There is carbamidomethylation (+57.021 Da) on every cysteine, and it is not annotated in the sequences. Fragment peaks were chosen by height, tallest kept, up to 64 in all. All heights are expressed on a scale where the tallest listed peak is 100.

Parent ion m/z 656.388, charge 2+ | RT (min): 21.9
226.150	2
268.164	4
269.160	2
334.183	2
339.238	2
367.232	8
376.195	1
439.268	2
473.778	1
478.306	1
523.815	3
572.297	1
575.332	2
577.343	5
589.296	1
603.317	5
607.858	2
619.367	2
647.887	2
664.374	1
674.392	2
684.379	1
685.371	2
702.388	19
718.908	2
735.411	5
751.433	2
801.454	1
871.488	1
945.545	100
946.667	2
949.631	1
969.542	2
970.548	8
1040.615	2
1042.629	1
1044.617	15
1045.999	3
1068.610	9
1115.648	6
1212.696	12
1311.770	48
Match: VPAVPLASPHVPK - 0.99
Elemental formula: C62H102N16O15; Calculated monoisotopic mass: 1310.7711 Da; Backbone bonds with an ion: 9 of 12; From protein: Uncharacterized protein (PDIGIT_LOCUS4082, A0A9W4U9V1); Position in protein: 316-328; Organism: Periconia digitata; Measured neutral mass: 1310.761 Da; Residues the ladder does not order: P5-L6, P9-H10, P12-K13
Peaks accounted for: 268.164 -> b_3 | 334.183 -> PHV internal | 339.238 -> a_4 | 367.232 -> b_4 | 577.343 -> y_5 | 603.317 -> PLASPH internal | 664.374 -> y_6 | 735.411 -> y_7 | 945.545 -> y_9 | 969.542 -> b_10 | 1040.615 -> a_11 | 1044.617 -> y_10 | 1068.610 -> b_11 | 1115.648 -> y_11 | 1212.696 -> y_12 | 1311.770 -> parent

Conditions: The sample was obtained from Periconia digitata. Recorded for this sample: strain: Y3 (CNCM I-4278); material: mycelium. Proteins were digested with trypsin. Instrument of acquisition: timsTOF Pro.